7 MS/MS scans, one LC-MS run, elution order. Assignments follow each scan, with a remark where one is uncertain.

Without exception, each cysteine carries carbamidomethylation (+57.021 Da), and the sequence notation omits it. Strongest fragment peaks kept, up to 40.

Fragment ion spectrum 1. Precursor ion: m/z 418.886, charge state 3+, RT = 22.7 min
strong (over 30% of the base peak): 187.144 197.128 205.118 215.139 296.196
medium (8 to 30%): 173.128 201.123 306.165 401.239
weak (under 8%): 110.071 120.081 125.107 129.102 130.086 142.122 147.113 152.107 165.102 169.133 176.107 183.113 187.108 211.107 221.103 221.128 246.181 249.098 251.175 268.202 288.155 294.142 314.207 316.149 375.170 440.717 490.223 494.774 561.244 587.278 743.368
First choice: EHAGRTDLEVK
Probability: 0.75
Also possible: none
Labelled peaks:
129.102 → y1-H2O
147.113 → y1
375.170 → b7-H2O++
130.086 → y1-NH3
494.774 → y9++
249.098 → b2-H2O
110.071 → imm H
246.181 → y2
440.717 → b8++

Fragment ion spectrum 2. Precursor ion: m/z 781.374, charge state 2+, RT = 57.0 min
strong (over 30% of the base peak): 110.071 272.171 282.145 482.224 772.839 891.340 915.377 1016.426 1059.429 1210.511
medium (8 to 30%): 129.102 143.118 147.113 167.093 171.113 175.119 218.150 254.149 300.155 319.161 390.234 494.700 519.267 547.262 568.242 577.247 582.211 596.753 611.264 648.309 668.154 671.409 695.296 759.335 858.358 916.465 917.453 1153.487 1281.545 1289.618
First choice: M[+15.9949]SESLETD[-18.0106]PAITAAK
Probability: 0.10
Also possible: M[+15.9949]SESLET[-18.0106]DPAITAAK, 0.10; M[+15.9949]SESLE[-18.0106]TDPAITAAK, 0.05
Positional isomers that this scan does not fully resolve.
Labelled peaks (best match):
891.340 → b8
1059.429 → b10
671.409 → y7
390.234 → y4
129.102 → y1-H2O
147.113 → y1
218.150 → y2

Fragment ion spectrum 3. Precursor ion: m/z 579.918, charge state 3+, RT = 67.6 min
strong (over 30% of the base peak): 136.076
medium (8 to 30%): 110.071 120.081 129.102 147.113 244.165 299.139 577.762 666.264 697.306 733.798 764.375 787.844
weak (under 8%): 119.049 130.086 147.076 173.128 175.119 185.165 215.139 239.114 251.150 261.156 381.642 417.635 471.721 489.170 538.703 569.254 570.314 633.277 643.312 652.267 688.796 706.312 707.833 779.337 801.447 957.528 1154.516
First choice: YYEQPDNGVLNYPK + a calcium ion in place of two protons (+37.947 Da) (site open)
Probability: 0.40
Also possible: none
Labelled peaks:
136.076 → imm Y
129.102 → y1-H2O
299.139 → a2
787.844 → y13++
244.165 → y2
147.113 → y1
697.306 → y12-H2O++
577.762 → y10++
706.312 → y12++
633.277 → y11-NH3++
779.337 → y13-NH3++
130.086 → y1-NH3
1154.516 → y10
569.254 → y10-NH3++

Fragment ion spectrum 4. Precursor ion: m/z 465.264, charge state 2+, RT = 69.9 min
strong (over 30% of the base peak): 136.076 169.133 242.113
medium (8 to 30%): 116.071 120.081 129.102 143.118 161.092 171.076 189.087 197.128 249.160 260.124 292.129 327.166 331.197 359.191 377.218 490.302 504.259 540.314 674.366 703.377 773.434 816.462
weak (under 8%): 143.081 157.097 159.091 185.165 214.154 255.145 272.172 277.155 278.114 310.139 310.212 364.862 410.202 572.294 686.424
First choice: GVVGLTMPR
Probability: 0.75
Also possible: none
Labelled peaks:
674.366 → y6
129.102 → a2
504.259 → y4
773.434 → y7
272.172 → y2
157.097 → b2
255.145 → y2-NH3

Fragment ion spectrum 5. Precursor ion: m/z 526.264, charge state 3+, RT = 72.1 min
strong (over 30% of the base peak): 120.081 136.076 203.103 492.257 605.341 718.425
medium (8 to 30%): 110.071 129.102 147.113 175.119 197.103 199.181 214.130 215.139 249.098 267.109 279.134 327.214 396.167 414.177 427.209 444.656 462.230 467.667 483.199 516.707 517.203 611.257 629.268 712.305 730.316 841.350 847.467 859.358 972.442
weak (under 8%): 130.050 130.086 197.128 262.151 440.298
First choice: EHFSQTELLGRPY
Probability: 0.99
Also possible: none
Elemental formula: C71H105N19O22 | Backbone bonds with an ion: 8 of 12
Labelled peaks:
492.257 → y4
605.341 → y5
718.425 → y6
120.081 → imm F
136.076 → imm Y
279.134 → y2
859.358 → b7
267.109 → b2
712.305 → b6-H2O
414.177 → b3
110.071 → imm H
249.098 → b2-H2O
841.350 → b7-H2O
327.214 → LGR internal
629.268 → b5
214.130 → GR internal
611.257 → b5-H2O
847.467 → y7
483.199 → b4-H2O
730.316 → b6
396.167 → b3-H2O
972.442 → b8
440.298 → LLGR internal

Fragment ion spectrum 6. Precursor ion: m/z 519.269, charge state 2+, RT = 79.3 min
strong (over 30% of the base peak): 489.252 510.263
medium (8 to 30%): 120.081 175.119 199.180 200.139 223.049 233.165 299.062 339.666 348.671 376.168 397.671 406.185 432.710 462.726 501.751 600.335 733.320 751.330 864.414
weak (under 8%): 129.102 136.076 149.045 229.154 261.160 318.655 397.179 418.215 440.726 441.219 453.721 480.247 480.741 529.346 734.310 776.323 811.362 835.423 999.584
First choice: LLDELQLR + a calcium ion in place of two protons (+37.947 Da) (site open)
Probability: 0.90
Also possible: none
Labelled peaks:
510.263 → prec-H2O++
199.180 → a2
406.185 → y6++
462.726 → y7++
175.119 → y1
397.671 → y6-NH3++
397.179 → y6-H2O++
811.362 → y6
453.721 → y7-H2O++
529.346 → y4

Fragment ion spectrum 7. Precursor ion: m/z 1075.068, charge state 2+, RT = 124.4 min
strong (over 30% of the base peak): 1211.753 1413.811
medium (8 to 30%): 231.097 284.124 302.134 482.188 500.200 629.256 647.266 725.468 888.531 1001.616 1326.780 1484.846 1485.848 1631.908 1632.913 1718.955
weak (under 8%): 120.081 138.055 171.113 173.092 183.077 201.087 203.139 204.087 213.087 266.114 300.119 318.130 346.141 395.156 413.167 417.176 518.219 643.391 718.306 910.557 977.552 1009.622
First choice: EATESFASDPILYRPVAVAL
Probability: 0.99
Also possible: none
Elemental formula: C98H153N23O31 | Backbone bonds with an ion: 12 of 19
Labelled peaks:
1211.753 → y11
1413.811 → y13
1485.848 → y14 M+1
1484.846 → y14
1326.780 → y12
1001.616 → y9
888.531 → y8
725.468 → y7
284.124 → b3-H2O
500.200 → b5-H2O
1632.913 → y15 M+1
1718.955 → y16
231.097 → TE internal
1631.908 → y15
647.266 → b6-H2O
302.134 → b3
300.119 → SDP internal
201.087 → b2
413.167 → b4-H2O
120.081 → imm F
318.130 → TES internal
718.306 → b7-H2O
643.391 → PILYR internal
213.087 → DP internal
173.092 → a2
203.139 → y2
171.113 → VA internal
183.077 → b2-H2O

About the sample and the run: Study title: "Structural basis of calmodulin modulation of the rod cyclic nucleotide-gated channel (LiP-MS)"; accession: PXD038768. Species: Bos taurus. Conditions of this sample: material: rod outer segment membranes. The enzyme used for digestion was trypsin. The instrument was Orbitrap Exploris 480, and the fragmentation method was HCD.